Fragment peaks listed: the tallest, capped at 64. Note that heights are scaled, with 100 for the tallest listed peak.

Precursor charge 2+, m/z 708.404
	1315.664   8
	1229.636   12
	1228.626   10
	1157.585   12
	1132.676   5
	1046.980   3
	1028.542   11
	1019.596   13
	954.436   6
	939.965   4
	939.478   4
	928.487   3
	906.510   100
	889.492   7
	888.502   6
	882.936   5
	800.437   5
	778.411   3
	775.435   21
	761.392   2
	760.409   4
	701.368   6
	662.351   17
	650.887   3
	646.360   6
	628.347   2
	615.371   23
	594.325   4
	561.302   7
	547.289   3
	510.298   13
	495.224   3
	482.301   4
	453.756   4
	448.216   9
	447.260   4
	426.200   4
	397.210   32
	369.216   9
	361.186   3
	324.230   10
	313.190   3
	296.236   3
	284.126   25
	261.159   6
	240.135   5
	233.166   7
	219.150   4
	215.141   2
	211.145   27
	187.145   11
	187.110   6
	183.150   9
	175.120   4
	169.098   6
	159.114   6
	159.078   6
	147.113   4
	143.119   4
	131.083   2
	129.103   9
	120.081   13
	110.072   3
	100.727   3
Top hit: DAPLIPSKFSVNK
Est. probability: 99%
Modified residues: none
Formula: C65H106N16O19
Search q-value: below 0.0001
Peaks accounted for:
147.113 → y1
261.159 → y2
447.260 → y4
594.325 → y5
906.510 → y8
453.756 → y8++
1019.596 → y9
1132.676 → y10
615.371 → y11++
650.887 → y12++
284.126 → b3
397.210 → b4
510.298 → b5
129.103 → y1-H2O
888.502 → y8-H2O
889.492 → y8-NH3
159.078 → a2
369.216 → a4
482.301 → a5
159.114 → internal SV-CO
169.098 → internal AP
183.150 → internal PL-CO
187.110 → internal SV
211.145 → internal PL
313.190 → internal PSK
324.230 → internal PLI
547.289 → internal PSKFS
646.360 → internal PSKFSV
120.081 → immonium F

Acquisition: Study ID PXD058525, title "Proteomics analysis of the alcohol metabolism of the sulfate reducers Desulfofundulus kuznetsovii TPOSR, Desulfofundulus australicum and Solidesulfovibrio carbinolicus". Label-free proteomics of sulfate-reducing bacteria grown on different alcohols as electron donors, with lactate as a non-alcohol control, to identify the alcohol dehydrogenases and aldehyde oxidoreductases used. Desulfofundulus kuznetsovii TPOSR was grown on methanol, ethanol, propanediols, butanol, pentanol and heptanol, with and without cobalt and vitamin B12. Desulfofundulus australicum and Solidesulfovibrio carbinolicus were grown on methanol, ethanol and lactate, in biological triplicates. Sample conditions: material: cells; genotype: wild type; treatment: electron donor: methanol; dose: 20 mM; medium: sulfate basal medium with cobalt and vitamin B12; time: mid-exponential phase. Proteins were subjected to digestion with trypsin. Spectra were acquired by HCD fragmentation; the instrument was Orbitrap Exploris 480.